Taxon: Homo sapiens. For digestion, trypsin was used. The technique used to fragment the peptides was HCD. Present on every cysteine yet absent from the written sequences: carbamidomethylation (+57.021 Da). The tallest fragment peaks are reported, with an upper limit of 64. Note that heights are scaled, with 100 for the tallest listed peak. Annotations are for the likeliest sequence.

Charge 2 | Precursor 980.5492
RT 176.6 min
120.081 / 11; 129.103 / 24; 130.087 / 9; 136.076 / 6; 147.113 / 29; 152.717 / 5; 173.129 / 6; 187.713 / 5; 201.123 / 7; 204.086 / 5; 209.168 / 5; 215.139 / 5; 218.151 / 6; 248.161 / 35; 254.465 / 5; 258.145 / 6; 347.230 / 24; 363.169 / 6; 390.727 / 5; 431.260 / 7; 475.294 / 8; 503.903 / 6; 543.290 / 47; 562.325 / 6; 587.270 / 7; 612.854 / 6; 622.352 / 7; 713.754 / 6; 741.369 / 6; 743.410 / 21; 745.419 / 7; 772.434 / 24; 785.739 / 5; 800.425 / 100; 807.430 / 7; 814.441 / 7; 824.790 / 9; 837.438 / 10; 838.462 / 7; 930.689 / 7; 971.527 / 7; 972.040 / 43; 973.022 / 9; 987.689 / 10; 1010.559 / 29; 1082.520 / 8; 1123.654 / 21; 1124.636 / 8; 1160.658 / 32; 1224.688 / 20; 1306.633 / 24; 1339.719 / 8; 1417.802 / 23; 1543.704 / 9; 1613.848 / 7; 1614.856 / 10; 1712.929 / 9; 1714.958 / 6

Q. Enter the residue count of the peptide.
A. 18 amino acid residues.

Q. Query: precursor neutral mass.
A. M = (m/z − 1.00728) × 2 = 1959.084 Da.

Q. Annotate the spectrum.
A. 147.113 = y1 +K | 248.161 = y2 +T | 347.230 = y3 +V | 475.294 = y4 +Q | 622.352 = y5 +F | 837.438 = y7 +TN | 1160.658 = y10 +PLL | 1417.802 = y13 +SGI | 543.290 = b5 | 800.425 = b8 +SGI | 1010.559 = b10 +PL | 1123.654 = b11 +L | 562.325 = b11++ | 1224.688 = b12 +T | 612.854 = b12++ | 743.410 = b14++ +NF | 1613.848 = b15 +Q | 807.430 = b15++ | 1712.929 = b16 +V | 129.103 = y1-H2O | 130.087 = y1-NH3 | 1614.856 = y15-NH3 | 772.434 = a8 | 971.527 = prec-H2O++ | 972.040 = prec-NH3++ | 173.129 = internal VT-CO | 201.123 = internal VT | 215.139 = internal LT | 258.145 = internal SGI | 363.169 = internal TNF | 120.081 = imm. F

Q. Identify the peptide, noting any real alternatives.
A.
1) RTAVDSGIPLLTNFQVTK: 99%

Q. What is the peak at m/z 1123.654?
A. m/z 1123.654 = b11; the first 11 residues (RTAVDSGIPLL), charge 1+.

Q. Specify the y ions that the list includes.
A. y1, y2, y3, y4, y5, y7, y10 and y13.

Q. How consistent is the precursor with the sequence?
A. The expected m/z is 980.5467, making the error +2.5 ppm.